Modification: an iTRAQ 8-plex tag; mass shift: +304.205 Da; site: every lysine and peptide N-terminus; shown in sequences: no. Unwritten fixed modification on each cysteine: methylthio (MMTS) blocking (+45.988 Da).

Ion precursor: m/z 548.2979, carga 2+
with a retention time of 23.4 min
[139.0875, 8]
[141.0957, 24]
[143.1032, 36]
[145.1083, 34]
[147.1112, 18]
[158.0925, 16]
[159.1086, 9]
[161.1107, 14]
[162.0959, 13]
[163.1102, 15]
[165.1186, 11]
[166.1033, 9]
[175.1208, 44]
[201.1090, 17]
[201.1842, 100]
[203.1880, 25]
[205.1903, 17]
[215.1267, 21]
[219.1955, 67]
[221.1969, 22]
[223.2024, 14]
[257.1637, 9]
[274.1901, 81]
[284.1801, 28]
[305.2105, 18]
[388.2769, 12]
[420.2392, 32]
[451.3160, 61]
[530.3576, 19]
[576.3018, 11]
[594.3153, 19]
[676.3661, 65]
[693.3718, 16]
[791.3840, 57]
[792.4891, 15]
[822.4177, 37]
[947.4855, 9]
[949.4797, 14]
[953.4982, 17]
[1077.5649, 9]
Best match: DSSVEVR
Reliability: 0.99
PTMs: only the fixed ones
Formula: C38[13C]7H78N13[15N]O17
Mass error: -5.7 ppm
Protein match: Eukaryotic translation initiation factor 3 subunit D (EIF3D, O15371)
Organism: Homo sapiens
Precursor neutral mass: 1094.581 Da
Identified fragments: y2 (274.1901); y6 (676.3661); y1 (175.1208); b5 (822.4177); b1 (420.2392); b3 (594.3153); y1-NH3 (158.0925); b4 (693.3718); b3-H2O (576.3018); y2-NH3 (257.1637)

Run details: Biological source: Homo sapiens. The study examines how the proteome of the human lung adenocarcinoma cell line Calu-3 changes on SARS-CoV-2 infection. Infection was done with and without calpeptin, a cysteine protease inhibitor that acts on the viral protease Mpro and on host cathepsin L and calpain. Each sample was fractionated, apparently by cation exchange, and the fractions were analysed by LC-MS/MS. Experimental condition: strain: Calu-3; material: cells. Digestion was done with trypsin. Spectrometer: TripleTOF 5600.